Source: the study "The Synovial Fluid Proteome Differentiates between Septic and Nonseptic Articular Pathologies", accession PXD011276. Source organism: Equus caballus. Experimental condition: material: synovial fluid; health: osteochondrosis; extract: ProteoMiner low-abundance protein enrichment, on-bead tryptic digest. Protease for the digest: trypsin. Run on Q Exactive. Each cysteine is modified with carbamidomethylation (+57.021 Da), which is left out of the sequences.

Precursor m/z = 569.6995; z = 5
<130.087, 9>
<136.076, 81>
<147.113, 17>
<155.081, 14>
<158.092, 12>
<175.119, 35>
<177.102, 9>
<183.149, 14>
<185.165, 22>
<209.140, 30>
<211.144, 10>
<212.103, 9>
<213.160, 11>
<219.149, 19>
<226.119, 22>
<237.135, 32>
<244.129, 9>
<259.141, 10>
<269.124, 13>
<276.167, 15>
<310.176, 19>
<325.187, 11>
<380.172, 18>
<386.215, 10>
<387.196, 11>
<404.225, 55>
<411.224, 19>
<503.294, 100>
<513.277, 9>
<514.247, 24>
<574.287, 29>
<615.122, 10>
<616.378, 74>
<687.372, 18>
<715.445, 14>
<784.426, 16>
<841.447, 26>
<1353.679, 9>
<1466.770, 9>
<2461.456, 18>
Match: HVVCHKPQVPNGIFVSGFGPLYTYK, highly likely
PTMs: only the fixed ones; Precursor error: +1.1 ppm; Share of listed intensity explained: 41%; Source protein: Complement component 4 binding protein alpha (C4BPA, A0A3Q2HVB6); Protein's organism: Equus caballus; Residues whose order the peaks leave open: H1-V2, V3-G12, F14-F18
Assignments: 130.087 -> y_1-NH3; 136.076 -> immonium Y; 147.113 -> y_1; 209.140 -> a_2; 226.119 -> VSG-H2O internal; 237.135 -> b_2; 244.129 -> VSG internal; 269.124 -> PNG internal; 310.176 -> y_2; 325.187 -> PQV internal; 411.224 -> y_3; 574.287 -> y_4; 687.372 -> y_5; 784.426 -> y_6; 841.447 -> y_7; 1353.679 -> b_12; 1466.770 -> b_13